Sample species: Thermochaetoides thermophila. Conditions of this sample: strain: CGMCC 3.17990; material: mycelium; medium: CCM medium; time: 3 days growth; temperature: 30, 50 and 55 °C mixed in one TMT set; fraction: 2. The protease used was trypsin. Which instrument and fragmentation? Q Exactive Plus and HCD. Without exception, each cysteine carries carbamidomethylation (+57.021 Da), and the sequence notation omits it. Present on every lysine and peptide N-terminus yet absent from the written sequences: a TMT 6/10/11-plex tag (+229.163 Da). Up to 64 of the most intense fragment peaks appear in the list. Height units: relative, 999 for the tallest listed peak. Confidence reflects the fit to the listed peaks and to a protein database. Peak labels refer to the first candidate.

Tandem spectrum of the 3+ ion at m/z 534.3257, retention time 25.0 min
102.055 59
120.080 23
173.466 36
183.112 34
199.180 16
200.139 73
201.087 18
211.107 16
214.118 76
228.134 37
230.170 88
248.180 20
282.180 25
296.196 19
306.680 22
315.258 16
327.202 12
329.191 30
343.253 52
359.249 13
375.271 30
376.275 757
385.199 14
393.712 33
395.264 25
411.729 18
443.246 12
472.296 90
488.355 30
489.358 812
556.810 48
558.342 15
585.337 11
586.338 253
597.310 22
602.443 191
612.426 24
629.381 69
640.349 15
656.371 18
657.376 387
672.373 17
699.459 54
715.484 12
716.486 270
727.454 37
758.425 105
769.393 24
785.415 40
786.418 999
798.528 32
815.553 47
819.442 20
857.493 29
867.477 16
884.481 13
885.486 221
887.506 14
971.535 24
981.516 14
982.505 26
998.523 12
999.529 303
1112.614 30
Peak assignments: y1 at 376.275, y2 at 489.358, y3 at 602.443, y4 at 716.486, y5 at 815.553, b1 at 343.253, b2 at 472.296, b3 at 586.338, b4 at 657.376, b5 at 786.418, b6 at 885.486, b7 at 999.529, b8 at 1112.614, y1-NH3 at 359.249, y4-NH3 at 699.459, y5-NH3 at 798.528, b4-NH3 at 640.349, b5-NH3 at 769.393, b6-H2O at 867.477, b7-H2O at 981.516, b7-NH3 at 982.505, a1 at 315.258, a3 at 558.342, a4 at 629.381, a5 at 758.425, a6 at 857.493, a7 at 971.535, NL-CO internal at 200.139, AE internal at 201.087, VN internal at 214.118, NL internal at 228.134, VNL internal at 327.202, E immonium at 102.055, tag ion at 230.170
Likeliest peptide: LENAEVNLIK
Posterior probability: 99%
Theoretical neutral mass: 1599.9602 Da
Intensity explained: 88%
Backbone bonds with an ion: 9 of 9
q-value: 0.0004
Protein match: Putative phosphate metabolism protein (CTHT_0037950, G0S887)
Residues: 241-250
Order not fixed by the main ion series: none
Probably co-isolated: AIEEFIAPNGPGR/3 at m/z 533.96, with y3 at 329.191, y6 at 597.310, b4 at 672.373, b5 at 819.442